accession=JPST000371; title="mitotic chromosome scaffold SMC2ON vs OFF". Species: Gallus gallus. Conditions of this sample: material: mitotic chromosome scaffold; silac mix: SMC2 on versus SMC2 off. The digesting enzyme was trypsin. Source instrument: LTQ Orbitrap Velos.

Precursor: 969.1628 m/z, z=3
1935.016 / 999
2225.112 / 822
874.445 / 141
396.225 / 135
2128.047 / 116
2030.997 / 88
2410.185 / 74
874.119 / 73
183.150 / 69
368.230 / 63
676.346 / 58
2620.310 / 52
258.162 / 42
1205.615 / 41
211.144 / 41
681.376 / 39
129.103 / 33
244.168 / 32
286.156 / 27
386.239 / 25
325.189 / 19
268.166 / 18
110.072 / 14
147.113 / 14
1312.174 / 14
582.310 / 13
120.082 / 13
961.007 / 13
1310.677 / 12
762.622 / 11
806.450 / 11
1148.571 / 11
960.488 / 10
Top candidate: WVPIGGAPPPPGTEPTPPSKPTDGADAAPK [90%]
Modifications: none; Theoretical neutral mass: 2904.4658 Da; Error: +0.3 ppm; Share of listed intensity explained: 61%; Backbone bonds with an ion: 10 of 29; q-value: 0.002; Taxon: Gallus gallus; Measured neutral mass: 2904.467 Da
Marked peaks: y1 at 147.11, y2 at 244.17, y4 at 386.24, y14^2 at 676.35, y21 at 2031.00, y22 at 2128.05, y23 at 2225.11, y24^2 at 1148.57, y26 at 2410.19, y26^2 at 1205.62, y28 at 2620.31, y28^2 at 1310.68, y28^3 at 874.12, b2 at 286.16, b7 at 681.38, y1-H2O at 129.10, y4-H2O at 368.23, a2 at 258.16, int(PI-CO) at 183.15, int(PI) at 211.14, int(PIG) at 268.17, int(PIGG) at 325.19, int(PIGGA) at 396.23